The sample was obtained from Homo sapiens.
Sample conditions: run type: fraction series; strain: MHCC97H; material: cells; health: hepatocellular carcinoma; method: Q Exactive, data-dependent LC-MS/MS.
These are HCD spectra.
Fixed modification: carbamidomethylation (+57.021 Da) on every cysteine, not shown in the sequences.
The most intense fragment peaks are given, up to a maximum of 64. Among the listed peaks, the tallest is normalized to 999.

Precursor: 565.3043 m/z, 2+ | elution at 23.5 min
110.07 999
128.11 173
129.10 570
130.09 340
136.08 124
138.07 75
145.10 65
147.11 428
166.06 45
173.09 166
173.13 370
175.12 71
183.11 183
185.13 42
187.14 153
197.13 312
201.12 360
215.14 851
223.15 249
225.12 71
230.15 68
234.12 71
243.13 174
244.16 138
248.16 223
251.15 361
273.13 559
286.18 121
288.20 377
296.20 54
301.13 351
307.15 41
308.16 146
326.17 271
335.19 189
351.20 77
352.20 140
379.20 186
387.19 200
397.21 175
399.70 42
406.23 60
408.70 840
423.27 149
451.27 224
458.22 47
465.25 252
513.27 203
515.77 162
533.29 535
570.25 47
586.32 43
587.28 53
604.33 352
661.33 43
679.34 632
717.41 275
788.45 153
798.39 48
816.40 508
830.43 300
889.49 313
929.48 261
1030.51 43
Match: VTLHICASTK
Posterior probability: 99%
PTMs: only the fixed ones
Theoretical neutral mass: 1128.5961 Da
Matched intensity: 60%
Protein's organism: Homo sapiens
Neutral mass: 1128.594 Da
Order not shown by the fragments: I5-C6
Interpreted peaks: y1 147.11 | y2 248.16 | y3 335.19 | y4 406.23 | y6 679.34 | y7 816.40 | y7^2 408.70 | y8 929.48 | y8^2 465.25 | y9^2 515.77 | b2 201.12 | b4 451.27 | y1-H2O 129.10 | y1-NH3 130.09 | y2-H2O 230.15 | y6-H2O 661.33 | y7-H2O 798.39 | y7-H2O^2 399.70 | b2-H2O 183.11 | b3-H2O 296.20 | a2 173.13 | a4 423.27 | internal TL-CO 187.14 | internal TL-H2O 197.13 | internal TL 215.14 | internal LH-CO 223.15 | internal LH 251.15 | internal TLH 352.20 | imm H 110.07